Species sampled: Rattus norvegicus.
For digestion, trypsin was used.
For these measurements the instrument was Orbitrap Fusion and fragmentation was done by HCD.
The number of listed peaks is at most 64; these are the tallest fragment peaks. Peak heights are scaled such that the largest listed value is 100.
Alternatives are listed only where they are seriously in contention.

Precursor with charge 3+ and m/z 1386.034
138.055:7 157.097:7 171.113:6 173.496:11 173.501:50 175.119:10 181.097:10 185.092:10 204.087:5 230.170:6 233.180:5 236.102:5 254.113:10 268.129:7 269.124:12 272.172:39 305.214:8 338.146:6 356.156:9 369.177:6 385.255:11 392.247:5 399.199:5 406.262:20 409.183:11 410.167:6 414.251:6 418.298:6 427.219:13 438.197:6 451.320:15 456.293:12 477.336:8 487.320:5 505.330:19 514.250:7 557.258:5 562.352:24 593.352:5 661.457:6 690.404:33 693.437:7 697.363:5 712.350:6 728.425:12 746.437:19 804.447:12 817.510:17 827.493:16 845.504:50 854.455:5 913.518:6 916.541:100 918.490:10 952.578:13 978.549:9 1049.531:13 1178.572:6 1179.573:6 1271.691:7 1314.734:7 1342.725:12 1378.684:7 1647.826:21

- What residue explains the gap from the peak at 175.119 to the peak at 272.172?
  The peaks are 97.053 apart, matching proline (P) with residue mass 97.053.

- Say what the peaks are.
  157.097 = internal VG; 171.113 = internal VA; 175.119 = y1; 185.092 = internal PS; 269.124 = internal PGN; 272.172 = y2; 305.214 = intact tag; 356.156 = internal PGNS; 369.177 = internal PSPS; 385.255 = y3; 406.262 = b1; 427.219 = internal PTLD; 456.293 = y4; 477.336 = a2; 487.320 = b2-H2O; 505.330 = b2; 557.258 = internal PSSPTS; 562.352 = b3; 593.352 = y5; 690.404 = y6; 728.425 = b5-H2O; 746.437 = b5; 804.447 = y7; 817.510 = a6; 827.493 = b6-H2O; 845.504 = b6; 916.541 = b7; 918.490 = y8; 1049.531 = y9; 1178.572 = y10; 1179.573 = y10 iso1; 1271.691 = b11; 1314.734 = a12; 1342.725 = b12; 1378.684 = y12; 1647.826 = y15

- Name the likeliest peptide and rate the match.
  [+304.2071]-TVGPSVAPGNSAPSPSSPTSPTLDPTASLEMNNPHAIPR
Est. probability: 0.99

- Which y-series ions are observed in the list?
  y1, y2, y3, y4, y5, y6, y7, y8, y9, y10, y12 and y15.

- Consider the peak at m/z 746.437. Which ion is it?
  Ion b5 is the peak at m/z 746.437: the first 5 residues (TVGPS), charge 1+.

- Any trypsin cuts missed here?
  The peptide contains none.

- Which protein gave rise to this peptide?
  Protein numb homolog (Numb, Q2LC84), residues 224 to 262 (other genes whose proteins hold it: 1).